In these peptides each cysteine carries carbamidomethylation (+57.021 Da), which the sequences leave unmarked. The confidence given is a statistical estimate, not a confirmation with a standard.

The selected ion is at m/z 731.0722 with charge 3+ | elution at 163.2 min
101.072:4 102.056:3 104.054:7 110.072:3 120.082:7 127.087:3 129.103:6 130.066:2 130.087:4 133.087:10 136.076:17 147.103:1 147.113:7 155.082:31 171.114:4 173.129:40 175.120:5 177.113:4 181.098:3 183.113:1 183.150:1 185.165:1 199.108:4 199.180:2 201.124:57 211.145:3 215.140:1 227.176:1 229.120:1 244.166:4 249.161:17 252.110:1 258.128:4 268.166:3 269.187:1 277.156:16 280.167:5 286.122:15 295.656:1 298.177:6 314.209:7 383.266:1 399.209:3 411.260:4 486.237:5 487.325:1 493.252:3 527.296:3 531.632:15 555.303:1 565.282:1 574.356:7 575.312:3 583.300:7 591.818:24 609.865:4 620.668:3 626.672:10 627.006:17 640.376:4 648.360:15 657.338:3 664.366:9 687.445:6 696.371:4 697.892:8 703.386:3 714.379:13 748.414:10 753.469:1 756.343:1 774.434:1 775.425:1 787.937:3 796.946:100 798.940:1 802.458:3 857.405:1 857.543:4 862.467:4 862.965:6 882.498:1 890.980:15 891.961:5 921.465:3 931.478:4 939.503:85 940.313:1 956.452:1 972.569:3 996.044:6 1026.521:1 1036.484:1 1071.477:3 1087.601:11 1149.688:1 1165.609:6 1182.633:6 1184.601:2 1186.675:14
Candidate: TVIPGMPTVIPPGLTREQER
Confidence: firm, 99%
Elemental formula: C96H163N27O29S | Explained intensity: 68% | From protein: Splicing factor 1 (SF1, Q15637) | Residues: 31-50 | Protein's organism: Homo sapiens | Measured neutral mass: 2190.195 Da
Peak labels: 175.12 = y1; 1182.63 = y10; 591.82 = y10^2; 648.36 = y11^2; 697.89 = y12^2; 748.41 = y13^2; 796.95 = y14^2; 862.47 = y15^2; 890.98 = y16^2; 939.50 = y17^2; 626.67 = y17^3; 996.04 = y18^2; 664.37 = y18^3; 201.12 = b2; 314.21 = b3; 411.26 = b4; 696.37 = b7; 1165.61 = y10-17; 583.30 = y10-17^2; 787.94 = y14-18^2; 183.11 = b2-18; 173.13 = a2; 383.27 = a4; 127.09 = PG-28 internal; 155.08 = PG internal; 171.11 = GL internal; 181.10 = PT-18 internal; 183.15 = IP-28 internal; 199.11 = PT internal; 211.15 = IP internal; 215.14 = LT internal; 268.17 = IPG internal; 280.17 = PTV-18 internal; 286.12 = PGM internal; 298.18 = PTV internal; 399.21 = IPGM internal; 101.07 = imm Q; 102.06 = imm E; 104.05 = imm M; 627.01 = y17^3 M+1; 862.97 = y15^2 M+1

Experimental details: In terms of species, the sample is from Homo sapiens. Sample conditions: method: Q Exactive, LC-MS/MS. Proteolytic enzyme: trypsin. Fragmentation by HCD.